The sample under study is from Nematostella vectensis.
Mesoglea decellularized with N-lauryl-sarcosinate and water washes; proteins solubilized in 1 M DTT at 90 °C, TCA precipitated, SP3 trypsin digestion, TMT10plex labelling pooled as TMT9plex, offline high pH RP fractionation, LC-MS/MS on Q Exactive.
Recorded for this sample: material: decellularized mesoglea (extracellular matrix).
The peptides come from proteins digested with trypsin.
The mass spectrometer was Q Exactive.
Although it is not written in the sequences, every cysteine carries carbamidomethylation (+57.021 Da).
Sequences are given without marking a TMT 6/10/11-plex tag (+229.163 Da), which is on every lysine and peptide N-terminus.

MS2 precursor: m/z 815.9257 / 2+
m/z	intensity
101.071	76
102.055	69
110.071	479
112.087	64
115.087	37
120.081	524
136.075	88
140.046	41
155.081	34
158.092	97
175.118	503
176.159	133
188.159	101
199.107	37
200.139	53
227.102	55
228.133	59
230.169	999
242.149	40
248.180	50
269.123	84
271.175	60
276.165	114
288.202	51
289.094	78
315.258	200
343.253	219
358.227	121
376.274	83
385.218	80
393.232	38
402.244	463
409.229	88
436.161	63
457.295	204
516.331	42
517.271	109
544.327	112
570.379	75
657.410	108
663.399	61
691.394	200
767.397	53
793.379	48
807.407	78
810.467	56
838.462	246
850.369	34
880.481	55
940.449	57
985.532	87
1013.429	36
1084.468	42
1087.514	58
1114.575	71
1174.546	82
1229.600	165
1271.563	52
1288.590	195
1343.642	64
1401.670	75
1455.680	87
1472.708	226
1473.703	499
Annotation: 102.055 (Imm-E), 112.087 (Imm-R-NH3), 120.081 (Imm-F), 158.092 (y1-NH3), 175.118 (y1), 200.139 (NL-CO internal), 228.133 (NL internal), 230.169 (tag ion), 271.175 (y2-NH3), 288.202 (y2), 315.258 (a1), 343.253 (b1), 385.218 (y3-NH3), 402.244 (y3), 457.295 (b2), 516.331 (a3), 517.271 (y4), 544.327 (b3), 663.399 (a4), 691.394 (b4), 793.379 (y6), 807.407 (precursor-NH3++), 810.467 (a5), 838.462 (b5), 940.449 (y7), 985.532 (b6), 1087.514 (y8), 1114.575 (b7), 1174.546 (y9), 1229.600 (b8), 1271.563 (y10-NH3), 1288.590 (y10), 1343.642 (b9)
Best candidate: INSFFFEDNLR
Probability correct: 0.99
Molecular formula: C73[13C]4H112N17[15N]O21 | Precursor error: +0.9 ppm | Explained intensity: 63% | Bonds covered: 10 of 10 | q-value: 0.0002 | Source protein: Meckelin (NEMVEDRAFT_v1g120147, A7SJ35) | Taxon: Nematostella vectensis | Observed mass: 1629.837 Da | Stretches of unproven order: none